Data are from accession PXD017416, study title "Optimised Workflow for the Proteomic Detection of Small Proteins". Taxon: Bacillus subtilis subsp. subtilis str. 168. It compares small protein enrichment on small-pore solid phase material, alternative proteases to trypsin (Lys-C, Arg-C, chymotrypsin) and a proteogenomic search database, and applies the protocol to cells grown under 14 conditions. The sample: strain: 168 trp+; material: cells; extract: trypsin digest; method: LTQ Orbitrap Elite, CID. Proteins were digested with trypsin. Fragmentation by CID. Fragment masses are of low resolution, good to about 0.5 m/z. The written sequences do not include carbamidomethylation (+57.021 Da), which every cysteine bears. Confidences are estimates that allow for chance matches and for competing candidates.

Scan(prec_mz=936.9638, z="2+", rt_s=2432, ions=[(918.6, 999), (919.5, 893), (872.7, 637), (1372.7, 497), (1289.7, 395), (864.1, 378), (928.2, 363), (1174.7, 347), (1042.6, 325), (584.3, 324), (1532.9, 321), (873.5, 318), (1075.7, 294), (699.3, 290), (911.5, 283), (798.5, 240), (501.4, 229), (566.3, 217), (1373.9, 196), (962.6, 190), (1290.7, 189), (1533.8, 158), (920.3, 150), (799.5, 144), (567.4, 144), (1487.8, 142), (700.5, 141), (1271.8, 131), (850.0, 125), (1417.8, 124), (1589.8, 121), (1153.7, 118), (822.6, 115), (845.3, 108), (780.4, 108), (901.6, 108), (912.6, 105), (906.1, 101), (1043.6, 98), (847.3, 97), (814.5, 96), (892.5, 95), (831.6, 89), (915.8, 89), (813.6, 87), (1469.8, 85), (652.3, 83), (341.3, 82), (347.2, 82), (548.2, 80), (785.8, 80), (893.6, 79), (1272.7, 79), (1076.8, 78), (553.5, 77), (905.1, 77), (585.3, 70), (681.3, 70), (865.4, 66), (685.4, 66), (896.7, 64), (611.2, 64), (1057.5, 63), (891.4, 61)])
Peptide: KTGVDTTQMIVDQDGHK
Assignment confidence: 99%
Alternative assignments: none in contention
Theoretical neutral mass: 1871.9047 Da; Error: +4.4 ppm; Share of listed intensity explained: 60%; Backbone bonds with an ion: 11 of 16; From protein: 5-dehydro-2-deoxygluconokinase (iolC, P42414); Organism: Bacillus subtilis; Order not shown by the fragments: K1-T2, G3-V4, T6-Q8, H16-K17
Peaks accounted for:
1372.7: y(12)
1289.7: b(12)
864.1: b(16)++ or y(16)-H2O++
928.2: precursor-H2O++
1174.7: b(11)
1042.6: y(9)
584.3: y(5)
1532.9: b(14)
1075.7: b(10)
699.3: y(6)
911.5: y(8)
798.5: y(7)
501.4: b(5)
566.3: y(5)-H2O
1373.9: y(12) isotope
962.6: b(9)
1290.7: b(12) isotope
1533.8: b(14) isotope
799.5: y(7) isotope
1487.8: y(13)
700.5: y(6) isotope
1271.8: y(11) or b(12)-H2O
1417.8: b(13)
1589.8: b(15)
1153.7: y(10)-NH3
822.6: y(15)++
780.4: y(7)-H2O
912.6: y(8) isotope
1043.6: y(9) isotope
814.5: b(8)-NH3
831.6: b(8)
813.6: y(15)-H2O++ or b(8)-H2O
1469.8: y(13)-H2O
341.3: y(3)
1076.8: b(10) isotope
681.3: y(6)-H2O
685.4: b(7)-H2O
1057.5: b(10)-H2O